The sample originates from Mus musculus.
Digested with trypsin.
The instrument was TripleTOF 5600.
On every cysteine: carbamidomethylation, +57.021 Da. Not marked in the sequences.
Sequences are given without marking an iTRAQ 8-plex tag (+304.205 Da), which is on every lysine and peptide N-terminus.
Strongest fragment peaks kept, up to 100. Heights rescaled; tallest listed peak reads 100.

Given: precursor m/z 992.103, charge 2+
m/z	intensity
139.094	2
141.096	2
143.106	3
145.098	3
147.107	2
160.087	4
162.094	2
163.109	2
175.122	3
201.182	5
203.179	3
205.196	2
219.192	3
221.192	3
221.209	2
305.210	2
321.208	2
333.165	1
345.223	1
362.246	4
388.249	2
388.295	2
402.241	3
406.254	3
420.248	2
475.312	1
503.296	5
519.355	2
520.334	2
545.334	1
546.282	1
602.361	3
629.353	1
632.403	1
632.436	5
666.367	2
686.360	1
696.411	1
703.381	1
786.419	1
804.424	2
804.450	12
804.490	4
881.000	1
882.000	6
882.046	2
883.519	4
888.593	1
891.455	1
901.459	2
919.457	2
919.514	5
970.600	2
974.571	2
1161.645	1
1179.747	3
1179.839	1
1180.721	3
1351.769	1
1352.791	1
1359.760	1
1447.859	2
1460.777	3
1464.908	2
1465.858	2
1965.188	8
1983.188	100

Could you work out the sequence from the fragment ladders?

Converting the precursor at m/z 992.103 (2+) to neutral mass gives 1982.191 Da.

From the C-terminus, the y series, with water plus one proton (19.018) as its origin:
y ion 345.223: +326.205 = a gap (residues unknown)
y ion 402.241: +57.018 = G
y ion 503.296: +101.055 = T
y ion 602.361: +99.065 = V
y ion 804.450: +202.089 = possibly A + M, or T + T
y ion 1351.769: +547.319 = possibly D + K(+304.21)
From the final y ion to the full peptide (MH+): 631.43 = a gap (residues unknown)

The b series is read from the N-terminus and starts from a proton (1.007):
b1 406.254: +405.247 = T with the terminal +304.21
b2 519.355: +113.101 = L/I
b3 632.436: +113.081 = L/I
b5 1179.747: +547.311 = possibly D + K(+304.21)

Partial sequence: TLL(547.311 Da)(202.089 Da)VTG(326.205 Da). Mass does not tell L from I, so L stands for either.

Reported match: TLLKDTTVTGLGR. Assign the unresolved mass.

K(+304.21)D weighs 547.327, for the gap of 547.311.
TT weighs 202.095, for the gap of 202.089.
LGR weighs 326.207, for the gap of 326.205.
Calculated mass 1982.199 Da; observed 1982.191 Da.

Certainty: almost certain, 99%
Fragment annotation: 345.223: y3 +LGR, 402.241: y4 +G, 503.296: y5 +T, 602.361: y6 +V, 804.450: y8 +TT, 1351.769: y10 +KD, 406.254: b1 +T, 519.355: b2 +L, 632.436: b3 +L, 1179.747: b5 +KD, 901.459: y9-H2O, 1447.859: y11-NH3, 632.403: b6-NH3^2, 1983.188: prec, 305.210: whole tag